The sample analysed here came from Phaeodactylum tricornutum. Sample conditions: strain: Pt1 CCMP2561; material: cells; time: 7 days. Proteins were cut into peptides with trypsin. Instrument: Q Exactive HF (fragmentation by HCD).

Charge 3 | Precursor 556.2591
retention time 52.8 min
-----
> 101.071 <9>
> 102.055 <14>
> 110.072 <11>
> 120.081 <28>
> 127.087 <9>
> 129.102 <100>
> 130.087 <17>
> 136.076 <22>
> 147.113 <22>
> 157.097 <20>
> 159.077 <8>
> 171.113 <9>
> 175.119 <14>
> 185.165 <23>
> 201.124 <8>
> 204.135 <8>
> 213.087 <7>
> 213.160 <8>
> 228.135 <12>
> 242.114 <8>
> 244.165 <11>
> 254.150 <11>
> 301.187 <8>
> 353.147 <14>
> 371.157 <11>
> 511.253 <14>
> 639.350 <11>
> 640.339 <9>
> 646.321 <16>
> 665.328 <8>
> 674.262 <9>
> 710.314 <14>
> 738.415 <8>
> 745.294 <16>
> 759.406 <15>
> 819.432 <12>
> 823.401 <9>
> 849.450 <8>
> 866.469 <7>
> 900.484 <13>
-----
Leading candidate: KGDDEEAVIDM[+15.9949]FGPK (very high)
Chemical formula: C71H111N17O27S | Precursor error: -0.1 ppm | Share of listed intensity explained: 48% | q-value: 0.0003 | Protein's organism: Phaeodactylum tricornutum
Explained peaks: {"102.06": "immonium E", "120.08": "immonium F", "129.10": "y1-H2O", "130.09": "y1-NH3", "147.11": "y1", "244.17": "y2", "301.19": "y3", "646.32": "y6-CH4SO", "674.26": "b6", "710.31": "y6", "745.29": "b7", "759.41": "y7-CH4SO", "823.40": "y7"}